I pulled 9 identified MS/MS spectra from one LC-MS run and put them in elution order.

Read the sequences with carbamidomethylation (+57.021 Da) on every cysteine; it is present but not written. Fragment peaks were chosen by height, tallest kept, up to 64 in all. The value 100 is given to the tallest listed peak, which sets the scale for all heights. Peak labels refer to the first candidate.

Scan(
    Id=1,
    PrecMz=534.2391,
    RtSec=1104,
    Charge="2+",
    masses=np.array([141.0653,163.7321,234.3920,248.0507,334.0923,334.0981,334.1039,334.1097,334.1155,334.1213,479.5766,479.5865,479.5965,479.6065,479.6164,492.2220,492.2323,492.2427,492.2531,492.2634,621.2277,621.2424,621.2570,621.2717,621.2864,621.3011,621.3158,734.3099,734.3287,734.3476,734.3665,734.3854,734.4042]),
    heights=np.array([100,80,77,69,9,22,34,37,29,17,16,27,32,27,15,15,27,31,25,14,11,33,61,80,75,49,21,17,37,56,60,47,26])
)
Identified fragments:
492.2427,y4
621.2864,y5 +E
734.3665,y6 +I
334.1039,b3 +GEM(+15.99)
Suggested sequence: GEM(+15.99)IETESR
Est. probability: 90%
Alternative assignments: none found
Mods: oxidation on M3 | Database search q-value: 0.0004 | Observed mass: 1066.464 Da

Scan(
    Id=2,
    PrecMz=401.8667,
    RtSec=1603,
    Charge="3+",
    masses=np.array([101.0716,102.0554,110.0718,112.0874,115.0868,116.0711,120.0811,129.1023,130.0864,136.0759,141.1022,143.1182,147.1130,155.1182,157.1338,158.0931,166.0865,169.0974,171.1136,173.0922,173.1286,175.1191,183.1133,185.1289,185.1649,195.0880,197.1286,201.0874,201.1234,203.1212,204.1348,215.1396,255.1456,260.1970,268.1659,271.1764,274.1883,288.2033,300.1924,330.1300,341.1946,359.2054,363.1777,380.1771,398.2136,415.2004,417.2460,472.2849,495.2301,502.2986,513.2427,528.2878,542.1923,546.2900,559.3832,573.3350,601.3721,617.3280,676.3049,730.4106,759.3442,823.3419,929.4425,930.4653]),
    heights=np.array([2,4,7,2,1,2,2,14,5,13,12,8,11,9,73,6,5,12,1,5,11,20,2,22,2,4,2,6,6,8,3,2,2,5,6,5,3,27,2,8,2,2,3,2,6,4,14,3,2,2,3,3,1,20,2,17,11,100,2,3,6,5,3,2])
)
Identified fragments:
147.1130,y1 +K
204.1348,y2 +G
341.1946,y3 +H
398.2136,y4 +G
513.2427,y5 +D
676.3049,y6 +Y
823.3419,y7 +M(+15.99)
528.2878,b5
129.1023,y1-18
130.0864,y1-17
495.2301,y5-18
759.3442,y7-64
110.0718,imm. H
136.0759,imm. Y
Suggested sequence: IPAVM(+15.99)YDGHGK
Est. probability: 90%
Alternative assignments: none found
Mods: oxidation on M5 | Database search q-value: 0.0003 | Observed mass: 1202.578 Da

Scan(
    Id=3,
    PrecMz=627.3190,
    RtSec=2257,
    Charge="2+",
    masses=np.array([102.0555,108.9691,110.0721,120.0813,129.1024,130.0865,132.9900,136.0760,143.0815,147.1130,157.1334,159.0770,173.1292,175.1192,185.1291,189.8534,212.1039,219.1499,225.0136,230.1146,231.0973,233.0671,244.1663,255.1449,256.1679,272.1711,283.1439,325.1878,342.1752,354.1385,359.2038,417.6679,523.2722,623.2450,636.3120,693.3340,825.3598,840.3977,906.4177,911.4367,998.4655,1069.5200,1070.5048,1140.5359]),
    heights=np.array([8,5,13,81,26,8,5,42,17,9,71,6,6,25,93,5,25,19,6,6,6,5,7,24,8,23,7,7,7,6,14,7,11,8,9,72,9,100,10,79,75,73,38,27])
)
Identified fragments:
175.1192,y1 +R
272.1711,y2 +P
359.2038,y3 +S
636.3120,y5 +NY
693.3340,y6 +G
840.3977,y7 +F
911.4367,y8 +A
998.4655,y9 +S
1069.5200,y10 +A
1140.5359,y11 +A
185.1291,b2 +IA
256.1679,b3 +A
255.1449,y2-17
342.1752,y3-17
325.1878,b4-18
157.1334,a2
143.0815,internal-AA
159.0770,internal-AS
212.1039,internal-AAS-18
230.1146,internal-AAS
120.0813,imm. F
136.0760,imm. Y
Suggested sequence: IAASAFGNYSPR
Est. probability: 99%
Alternative assignments: none found
Mods: none | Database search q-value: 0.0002 | Observed mass: 1252.623 Da

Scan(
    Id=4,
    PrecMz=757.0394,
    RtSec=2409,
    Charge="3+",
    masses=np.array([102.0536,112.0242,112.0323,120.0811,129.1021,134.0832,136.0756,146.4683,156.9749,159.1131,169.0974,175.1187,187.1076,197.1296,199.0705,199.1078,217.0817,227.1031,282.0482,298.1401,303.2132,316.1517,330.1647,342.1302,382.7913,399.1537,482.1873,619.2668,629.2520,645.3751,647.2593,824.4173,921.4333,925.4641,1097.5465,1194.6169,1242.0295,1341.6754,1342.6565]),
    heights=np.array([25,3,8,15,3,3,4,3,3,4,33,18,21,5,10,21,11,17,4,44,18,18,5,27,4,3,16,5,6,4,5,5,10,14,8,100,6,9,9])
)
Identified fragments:
175.1187,y1 +R
303.2132,y2 +K
824.4173,y6
925.4641,y7 +T
1097.5465,y9 +TA
1194.6169,y10 +P
1341.6754,y11 +F
187.1076,b2 +VS
316.1517,b3 +E
169.0974,b2-18
298.1401,b3-18
159.1131,a2
199.0705,internal-SE-18
199.1078,internal-PT
217.0817,internal-SE
227.1031,internal-PE
330.1647,internal-SEL
342.1302,internal-PED
102.0536,imm. E
120.0811,imm. F
136.0756,imm. Y
Suggested sequence: VSELPEDGTFPTATTQYEKR
Est. probability: 90%
Alternative assignments: none found
Mods: none | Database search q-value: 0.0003 | Observed mass: 2268.096 Da

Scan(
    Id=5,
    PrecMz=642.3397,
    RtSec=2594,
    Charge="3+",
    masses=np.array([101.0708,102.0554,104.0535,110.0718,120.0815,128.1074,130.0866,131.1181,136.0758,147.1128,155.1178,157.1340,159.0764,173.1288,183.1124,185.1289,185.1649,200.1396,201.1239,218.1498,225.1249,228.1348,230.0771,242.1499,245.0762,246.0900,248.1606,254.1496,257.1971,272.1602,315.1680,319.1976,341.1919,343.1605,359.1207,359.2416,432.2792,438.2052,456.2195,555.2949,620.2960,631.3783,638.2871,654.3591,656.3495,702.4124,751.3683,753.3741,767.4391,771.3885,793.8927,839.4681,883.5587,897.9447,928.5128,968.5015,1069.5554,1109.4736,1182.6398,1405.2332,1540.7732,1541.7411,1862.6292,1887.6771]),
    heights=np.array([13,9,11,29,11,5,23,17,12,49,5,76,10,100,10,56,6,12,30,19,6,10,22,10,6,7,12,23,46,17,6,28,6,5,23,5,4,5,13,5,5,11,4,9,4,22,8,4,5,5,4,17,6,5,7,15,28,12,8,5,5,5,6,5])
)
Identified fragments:
147.1128,y1 +K
218.1498,y2 +A
319.1976,y3 +T
432.2792,y4 +I
631.3783,y6 +AQ
702.4124,y7 +A
839.4681,y8 +H
968.5015,y9 +E
1069.5554,y10 +T
1182.6398,y11 +L
656.3495,y12^2 +E
1540.7732,y14 +ND
185.1289,b2 +IA
272.1602,b3 +S
130.0866,y1-17
200.1396,y2-18
201.1239,y2-17
897.9447,y17-17^2
254.1496,b3-18
157.1340,a2
159.0764,internal-AS
228.1348,internal-IN
230.0771,internal-ND
242.1499,internal-QI
245.0762,internal-DE
315.1680,internal-SIN
343.1605,internal-IND
359.1207,internal-NDE
101.0708,imm. Q
102.0554,imm. E
110.0718,imm. H
Suggested sequence: IASINDELTEHAAQITAK
Est. probability: 99%
Alternative assignments: none found
Mods: none | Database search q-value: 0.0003 | Observed mass: 1923.997 Da

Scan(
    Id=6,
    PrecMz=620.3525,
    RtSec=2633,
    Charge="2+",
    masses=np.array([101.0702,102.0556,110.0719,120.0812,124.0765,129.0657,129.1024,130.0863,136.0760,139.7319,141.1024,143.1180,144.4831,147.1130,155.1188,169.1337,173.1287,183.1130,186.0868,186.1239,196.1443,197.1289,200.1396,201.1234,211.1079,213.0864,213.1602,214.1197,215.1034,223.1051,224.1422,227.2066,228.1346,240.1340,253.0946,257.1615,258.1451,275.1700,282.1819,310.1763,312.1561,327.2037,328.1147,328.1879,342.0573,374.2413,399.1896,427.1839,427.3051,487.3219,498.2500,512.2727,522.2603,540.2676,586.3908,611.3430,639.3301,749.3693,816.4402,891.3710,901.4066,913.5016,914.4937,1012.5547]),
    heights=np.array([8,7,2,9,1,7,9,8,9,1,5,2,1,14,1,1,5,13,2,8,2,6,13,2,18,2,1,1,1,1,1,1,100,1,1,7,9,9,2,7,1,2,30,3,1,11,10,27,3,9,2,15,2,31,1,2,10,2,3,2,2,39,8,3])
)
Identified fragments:
147.1130,y1 +K
275.1700,y2 +Q
374.2413,y3 +V
487.3219,y4 +L
586.3908,y5 +V
816.4402,y7 +DD
913.5016,y8 +P
1012.5547,y9 +V
228.1346,b2 +IN
327.2037,b3 +V
129.1024,y1-18
130.0863,y1-17
257.1615,y2-18
258.1451,y2-17
211.1079,b2-17
310.1763,b3-17
522.2603,b5-17
200.1396,a2
611.3430,precursor-18^2
169.1337,internal-VP-28
186.1239,internal-NV-28
197.1289,internal-VP
213.0864,internal-PD
213.1602,internal-VL
214.1197,internal-NV
215.1034,internal-DV
312.1561,internal-VPD
328.1147,internal-PDD
328.1879,internal-DVL
427.1839,internal-VPDD
540.2676,internal-PDDVL
639.3301,internal-PDDVLV
101.0702,imm. Q
Suggested sequence: INVPDDVLVQK
Est. probability: 99%
Alternative assignments: none found
Mods: none | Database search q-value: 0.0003 | Observed mass: 1238.690 Da

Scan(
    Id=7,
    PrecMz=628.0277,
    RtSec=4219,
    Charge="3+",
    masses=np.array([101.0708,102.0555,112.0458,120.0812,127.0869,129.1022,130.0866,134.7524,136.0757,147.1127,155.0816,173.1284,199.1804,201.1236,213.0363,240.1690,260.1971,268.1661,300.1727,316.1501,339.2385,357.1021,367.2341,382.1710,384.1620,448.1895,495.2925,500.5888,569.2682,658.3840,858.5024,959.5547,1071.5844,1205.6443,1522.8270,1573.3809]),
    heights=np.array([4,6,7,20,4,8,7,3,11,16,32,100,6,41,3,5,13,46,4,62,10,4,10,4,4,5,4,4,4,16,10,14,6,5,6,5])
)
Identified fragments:
147.1127,y1 +K
260.1971,y2 +L
658.3840,y6
858.5024,y8 +SL
959.5547,y9 +T
201.1236,b2 +SL
316.1501,b3 +D
129.1022,y1-18
130.0866,y1-17
173.1284,a2
127.0869,internal-PG-28
155.0816,internal-PG
268.1661,internal-IPG
367.2341,internal-PGLV
495.2925,internal-PGLVQ
101.0708,imm. Q
Suggested sequence: SLDIPGLVQTSLNNGILK
Est. probability: 90%
Alternative assignments: none found
Mods: none | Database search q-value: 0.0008 | Observed mass: 1881.061 Da

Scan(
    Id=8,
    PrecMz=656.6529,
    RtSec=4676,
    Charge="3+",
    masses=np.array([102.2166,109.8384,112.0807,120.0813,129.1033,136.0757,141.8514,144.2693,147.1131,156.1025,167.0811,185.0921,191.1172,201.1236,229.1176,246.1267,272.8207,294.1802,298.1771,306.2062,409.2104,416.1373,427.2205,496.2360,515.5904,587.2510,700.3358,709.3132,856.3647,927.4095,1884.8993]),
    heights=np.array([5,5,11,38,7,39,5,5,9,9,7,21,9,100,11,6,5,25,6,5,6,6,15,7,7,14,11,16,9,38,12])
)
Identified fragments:
147.1131,y1 +K
294.1802,y2 +F
409.2104,y3 +D
709.3132,y6 +DNA
927.4095,y8 +AF
229.1176,b2 +DI
129.1033,y1-18
201.1236,a2
298.1771,a3
167.0811,internal-PS-18
185.0921,internal-PS
416.1373,internal-DNAD
427.2205,internal-PSLE
587.2510,internal-PSLEC
700.3358,internal-PSLECI
120.0813,imm. F
Suggested sequence: DIPSLECIIAFDNADFK
Est. probability: 90%
Alternative assignments: none found
Mods: only the fixed ones | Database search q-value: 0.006 | Observed mass: 1966.937 Da

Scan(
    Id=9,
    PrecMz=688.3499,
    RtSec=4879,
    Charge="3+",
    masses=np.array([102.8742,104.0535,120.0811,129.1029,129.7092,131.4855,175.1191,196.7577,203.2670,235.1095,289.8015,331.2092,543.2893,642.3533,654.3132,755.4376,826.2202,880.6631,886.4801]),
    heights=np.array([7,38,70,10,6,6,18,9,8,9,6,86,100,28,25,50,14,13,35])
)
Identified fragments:
175.1191,y1 +R
331.2092,y3 +GV
543.2893,y5 +PD
642.3533,y6 +V
755.4376,y7 +I
886.4801,y8 +M
654.3132,b6-17
104.0535,imm. M
120.0811,imm. F
Suggested sequence: QLSDNLIDFMMIVPDGVR
Est. probability: 90%
Alternative assignments: none found
Mods: none | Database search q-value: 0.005 | Observed mass: 2062.028 Da

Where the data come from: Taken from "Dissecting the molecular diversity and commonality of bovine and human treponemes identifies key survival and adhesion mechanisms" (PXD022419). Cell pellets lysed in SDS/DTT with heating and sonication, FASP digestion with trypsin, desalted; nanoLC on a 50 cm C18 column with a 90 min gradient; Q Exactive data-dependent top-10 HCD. Sample conditions: organism: Treponema pedis; material: cell pellet. The protease here was trypsin. The mass spectrometer was Q Exactive.